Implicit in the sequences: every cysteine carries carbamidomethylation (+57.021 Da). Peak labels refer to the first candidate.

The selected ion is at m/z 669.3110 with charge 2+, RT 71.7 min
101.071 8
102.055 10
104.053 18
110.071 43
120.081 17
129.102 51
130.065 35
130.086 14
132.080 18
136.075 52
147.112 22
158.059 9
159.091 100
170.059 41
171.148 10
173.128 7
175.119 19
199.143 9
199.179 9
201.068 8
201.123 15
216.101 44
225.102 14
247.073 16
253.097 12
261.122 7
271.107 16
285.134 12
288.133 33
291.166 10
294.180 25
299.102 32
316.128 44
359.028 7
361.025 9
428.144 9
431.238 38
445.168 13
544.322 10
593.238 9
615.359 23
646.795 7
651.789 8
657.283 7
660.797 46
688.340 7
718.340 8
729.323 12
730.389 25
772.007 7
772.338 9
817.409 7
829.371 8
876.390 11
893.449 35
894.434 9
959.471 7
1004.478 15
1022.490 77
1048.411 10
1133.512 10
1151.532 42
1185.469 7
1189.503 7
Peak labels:
- immonium E, 102.06
- immonium H, 110.07
- immonium F, 120.08
- y1-18, 129.10
- y1-17, 130.09
- immonium Y, 136.08
- y1, 147.11
- immonium W, 159.09
- int HF, 285.13
- a2, 288.13
- y2, 294.18
- b2, 316.13
- y3, 431.24
- b3, 445.17
- y4, 544.32
- y5, 615.36
- p-17^2+, 660.80
- y6, 730.39
- y7, 893.45
- y8-18, 1004.48
- y8, 1022.49
- y9-18, 1133.51
- y9, 1151.53
Putative peptide: WEEYDALHFK
Match confidence: almost certain
Modifications: none
Formula: C64H84N14O18
Theoretical neutral mass: 1336.6088 Da
Precursor mass error: -1.0 ppm
Backbone bonds with an ion: 9 of 9
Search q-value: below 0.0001

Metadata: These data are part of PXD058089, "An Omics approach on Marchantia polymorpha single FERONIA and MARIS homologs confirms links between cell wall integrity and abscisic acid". The material is from Marchantia polymorpha. Recorded for this sample: run type: fraction series; material: thallus with rhizoids; pooled conditions: Tak-1, Tak-2, Mpfer-1, Mpmri-1; extract: strong cation exchange fractionation; fraction: SCX fraction 8. enzyme=trypsin. Note that the data were acquired on Q Exactive Plus with HCD fragmentation.